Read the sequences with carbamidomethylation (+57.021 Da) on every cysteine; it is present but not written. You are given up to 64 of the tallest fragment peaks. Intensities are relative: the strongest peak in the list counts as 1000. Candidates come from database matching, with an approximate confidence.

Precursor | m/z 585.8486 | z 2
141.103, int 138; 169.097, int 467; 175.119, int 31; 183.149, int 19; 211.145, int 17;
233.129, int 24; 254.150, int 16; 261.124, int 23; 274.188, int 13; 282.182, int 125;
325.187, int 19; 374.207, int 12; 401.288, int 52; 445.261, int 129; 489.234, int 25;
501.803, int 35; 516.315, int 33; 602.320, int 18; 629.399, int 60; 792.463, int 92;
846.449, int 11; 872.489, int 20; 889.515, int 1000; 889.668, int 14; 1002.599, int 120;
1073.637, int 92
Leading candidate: PALPYLDIIR
Confidence: 0.99
Explained intensity: 97%
Cleavages seen: 8 of 9
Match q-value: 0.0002
Order taken from the database: none
Interpreted peaks: a2 (141.103) | b2 (169.097) | y1 (175.119) | int(LP-CO) (183.149) | int(LP) (211.145) | int(PY-CO) (233.129) | int(PY) (261.124) | b3 (282.182) | int(LPY) (374.207) | y3 (401.288) | y7^2+ (445.261) | int(PYLD) (489.234) | y8^2+ (501.803) | y4 (516.315) | int(PYLDI) (602.320) | y5 (629.399) | y6 (792.463) | y7-NH3 (872.489) | y7 (889.515) | y8 (1002.599) | y9 (1073.637)

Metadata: This sample is of Moorella thermoacetica ATCC 39073 origin. Recorded for this sample: strain: ATCC 39073. Enzyme: trypsin. Instrument used: Orbitrap Fusion Lumos. Fragmentation used: HCD.